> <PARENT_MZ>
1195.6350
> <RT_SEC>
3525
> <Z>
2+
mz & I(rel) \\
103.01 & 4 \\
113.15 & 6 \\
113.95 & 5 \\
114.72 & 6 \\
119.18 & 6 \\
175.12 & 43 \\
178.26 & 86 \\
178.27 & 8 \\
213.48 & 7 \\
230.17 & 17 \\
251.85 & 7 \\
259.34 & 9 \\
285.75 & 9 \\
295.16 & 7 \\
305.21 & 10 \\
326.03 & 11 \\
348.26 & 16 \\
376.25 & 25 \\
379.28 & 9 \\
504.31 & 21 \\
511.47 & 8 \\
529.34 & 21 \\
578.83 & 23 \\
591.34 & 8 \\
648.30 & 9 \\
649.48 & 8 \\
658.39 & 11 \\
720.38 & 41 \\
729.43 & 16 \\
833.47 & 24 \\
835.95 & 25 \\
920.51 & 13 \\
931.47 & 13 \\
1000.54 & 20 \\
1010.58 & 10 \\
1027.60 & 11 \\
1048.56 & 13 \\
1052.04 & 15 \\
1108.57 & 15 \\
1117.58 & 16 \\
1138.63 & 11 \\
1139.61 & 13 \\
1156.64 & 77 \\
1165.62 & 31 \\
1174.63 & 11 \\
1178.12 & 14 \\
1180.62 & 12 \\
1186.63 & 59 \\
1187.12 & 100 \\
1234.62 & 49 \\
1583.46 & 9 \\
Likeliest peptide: (tmtpro)-AQSELSGAADEAARAEIQIR (confident, 99%)
Elemental formula: C93[13C]7H169N29[15N]2O36
Theoretical neutral mass: 2389.2522 Da
Matched intensity: 67%
Bonds covered: 14 of 19
Source protein: ATP synthase F(1) complex subunit delta, mitochondrial (Atp5f1d, Q9D3D9)
Residues: 137-156
Neutral mass: 2389.255 Da
Assigned peaks:
175.12	y(1)
529.34	y(4)
658.39	y(5)
729.43	y(6)
1027.60	y(9)
1156.64	y(10)
578.83	y(10)^2
835.95	y(16)^2
376.25	b(1)
504.31	b(2)
591.34	b(3)
720.38	b(4)
833.47	b(5)
920.51	b(6)
1048.56	b(8)
1234.62	b(10)
931.47	b(16)^2
1052.04	b(18)^2
1108.57	b(19)^2
1010.58	y(9)-NH3
1138.63	y(10)-H2O
1139.61	y(10)-NH3
348.26	a(1)
1186.63	parent-H2O^2
1187.12	parent-NH3^2
305.21	cleaved tag

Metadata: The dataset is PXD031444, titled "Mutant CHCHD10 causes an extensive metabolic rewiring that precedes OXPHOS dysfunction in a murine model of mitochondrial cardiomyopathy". The sample under study is from Mus musculus. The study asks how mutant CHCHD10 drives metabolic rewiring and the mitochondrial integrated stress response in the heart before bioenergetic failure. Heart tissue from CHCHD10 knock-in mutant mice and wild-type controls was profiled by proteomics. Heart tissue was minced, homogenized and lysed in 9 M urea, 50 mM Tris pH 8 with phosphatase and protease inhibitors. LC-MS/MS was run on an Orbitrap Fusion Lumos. Experimental condition: material: heart. Protein digestion was performed with trypsin. Fragmentation: HCD; instrument: Orbitrap Fusion Lumos.